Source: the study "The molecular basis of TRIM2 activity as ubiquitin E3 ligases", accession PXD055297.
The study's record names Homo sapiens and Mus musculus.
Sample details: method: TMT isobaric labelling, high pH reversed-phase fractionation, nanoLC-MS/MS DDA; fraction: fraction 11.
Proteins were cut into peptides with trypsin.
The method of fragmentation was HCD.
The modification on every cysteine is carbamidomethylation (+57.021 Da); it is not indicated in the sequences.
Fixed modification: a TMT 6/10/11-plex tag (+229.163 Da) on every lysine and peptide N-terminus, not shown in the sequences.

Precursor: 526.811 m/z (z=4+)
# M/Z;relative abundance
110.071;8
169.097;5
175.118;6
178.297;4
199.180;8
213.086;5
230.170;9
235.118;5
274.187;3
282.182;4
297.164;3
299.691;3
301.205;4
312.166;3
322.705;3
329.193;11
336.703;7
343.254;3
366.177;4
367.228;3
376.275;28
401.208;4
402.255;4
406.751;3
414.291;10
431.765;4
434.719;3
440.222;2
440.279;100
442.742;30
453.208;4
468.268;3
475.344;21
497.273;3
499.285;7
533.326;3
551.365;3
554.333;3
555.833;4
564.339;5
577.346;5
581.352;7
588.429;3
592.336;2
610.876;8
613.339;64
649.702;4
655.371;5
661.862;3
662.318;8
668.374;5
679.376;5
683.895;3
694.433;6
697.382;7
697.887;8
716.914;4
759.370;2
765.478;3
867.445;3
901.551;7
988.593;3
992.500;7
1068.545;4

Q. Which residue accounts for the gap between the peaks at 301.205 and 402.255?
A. The distance between the peaks is 101.050, which fits the residue mass of threonine (T), 101.048.

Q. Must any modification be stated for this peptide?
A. No modification to report.

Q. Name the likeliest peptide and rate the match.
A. ATNRPDIIDPAILRPGR
Match confidence: 90%
Competing matches: ATNRPDLLDPALLRPGR [5%]

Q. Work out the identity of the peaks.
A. 169.10 = int. PA, 175.12 = y1, 213.09 = int. PD, 230.17 = tag ion, 282.18 = int. PAI, 299.69 = y5^2, 301.21 = b1, 312.17 = y3-17, 329.19 = y3, 336.70 = b4^2, 402.26 = b2, 431.77 = y8-17^2, 440.28 = y8^2, 442.74 = b6^2, 468.27 = y4-17, 499.29 = b7^2, 551.37 = int. PAILR, 554.33 = y10^2, 555.83 = b8^2, 581.35 = y5-17, 610.88 = y11^2, 613.34 = b9^2, 655.37 = b4-17, 661.86 = b10^2, 694.43 = y6-17, 697.38 = b11^2, 697.89 = b11^2 iso1, 716.91 = y13^2, 765.48 = y7-17, 867.45 = b6-17

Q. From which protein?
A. Nuclear valosin-containing protein-like (NVL, O15381, Homo sapiens), residues 723 to 739 (other genes whose proteins hold it: 4).

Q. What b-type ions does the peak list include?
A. b1, b2, b4, b6, b7, b8, b9, b10 and b11.

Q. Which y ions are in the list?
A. y1, y3, y5, y8, y10, y11 and y13.